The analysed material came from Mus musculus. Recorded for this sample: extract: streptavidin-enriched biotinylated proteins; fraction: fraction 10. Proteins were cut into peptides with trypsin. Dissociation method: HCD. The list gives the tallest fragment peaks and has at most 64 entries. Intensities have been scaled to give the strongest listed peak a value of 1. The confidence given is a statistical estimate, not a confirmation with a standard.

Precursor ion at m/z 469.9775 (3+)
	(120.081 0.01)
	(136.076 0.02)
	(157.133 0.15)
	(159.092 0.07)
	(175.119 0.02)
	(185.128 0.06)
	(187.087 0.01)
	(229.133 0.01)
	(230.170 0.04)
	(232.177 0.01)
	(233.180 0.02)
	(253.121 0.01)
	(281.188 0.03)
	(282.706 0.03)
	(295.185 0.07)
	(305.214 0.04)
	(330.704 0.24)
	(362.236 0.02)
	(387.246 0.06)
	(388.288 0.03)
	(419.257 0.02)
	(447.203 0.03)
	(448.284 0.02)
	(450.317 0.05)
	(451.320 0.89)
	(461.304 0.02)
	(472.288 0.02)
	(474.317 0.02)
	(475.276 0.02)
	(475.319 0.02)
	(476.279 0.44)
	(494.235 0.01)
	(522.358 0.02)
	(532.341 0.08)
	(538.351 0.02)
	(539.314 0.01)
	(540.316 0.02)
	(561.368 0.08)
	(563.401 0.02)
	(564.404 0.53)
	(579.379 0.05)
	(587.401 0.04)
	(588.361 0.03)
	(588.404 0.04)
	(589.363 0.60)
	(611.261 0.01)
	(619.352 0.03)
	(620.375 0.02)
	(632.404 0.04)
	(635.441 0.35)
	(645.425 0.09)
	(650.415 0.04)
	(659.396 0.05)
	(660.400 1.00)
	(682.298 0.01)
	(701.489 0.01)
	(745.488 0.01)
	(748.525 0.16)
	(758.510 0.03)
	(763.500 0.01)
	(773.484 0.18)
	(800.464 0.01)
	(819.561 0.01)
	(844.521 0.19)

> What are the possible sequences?
(tmtpro)-GNIALAIK(tmtpro) (0.99)

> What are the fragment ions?
157.133  int(IA-CO)
185.128  int(IA)
282.706  y2²⁺
305.214  intact tag
362.236  b1
448.284  a2
451.320  y1
476.279  b2
561.368  a3
564.404  y2
589.363  b3
632.404  a4
635.441  y3
660.400  b4
745.488  a5
748.525  y4
773.484  b5
819.561  y5
844.521  b6

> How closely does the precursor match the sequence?
We calculate m/z 469.9775, so the error is 0.0 ppm.

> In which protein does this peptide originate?
Hydroxysteroid dehydrogenase-like protein 2 (Hsdl2, Q2TPA8), residues 471 to 478.

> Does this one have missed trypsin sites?
No, none.

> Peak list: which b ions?
b1, b2, b3, b4, b5 and b6.